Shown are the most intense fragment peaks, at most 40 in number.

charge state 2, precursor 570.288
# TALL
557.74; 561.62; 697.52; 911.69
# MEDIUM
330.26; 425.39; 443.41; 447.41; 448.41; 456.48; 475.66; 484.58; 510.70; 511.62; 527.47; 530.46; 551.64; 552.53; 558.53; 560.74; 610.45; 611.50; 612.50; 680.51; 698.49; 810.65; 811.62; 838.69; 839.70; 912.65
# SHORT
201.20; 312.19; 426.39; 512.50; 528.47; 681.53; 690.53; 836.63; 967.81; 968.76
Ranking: {"DITISYNSAR": "near certain"}
Modified residues: none
Elemental formula: C48H78N14O18
Theoretical neutral mass: 1138.5619 Da
Intensity explained: 60%
Bond coverage: 5 of 9
Observed mass: 1138.561 Da
Fragment matches: y4 447.41; y5 610.45; y6 697.52; y7 810.65; y8 911.69; y8++ 456.48; b3 330.26; b4 443.41; b5 530.46; y6-NH3 680.51; b3-H2O 312.19; b4-H2O 425.39; a2 201.20; precursor-H2O++ 561.62; y6 M+1 698.49; y7 M+1 811.62; y8 M+1 912.65

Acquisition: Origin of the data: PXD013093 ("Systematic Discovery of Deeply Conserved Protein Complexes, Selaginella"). Material from Selaginella moellendorffii was analysed. The sample: run type: fraction series; material: green tissue; extract: native protein extract, size exclusion chromatography; fraction: SEC fraction 20. Protein digestion was performed with trypsin. Instrument for these spectra: Orbitrap Fusion Lumos. MS2 resolution: low (0.5 m/z tolerance).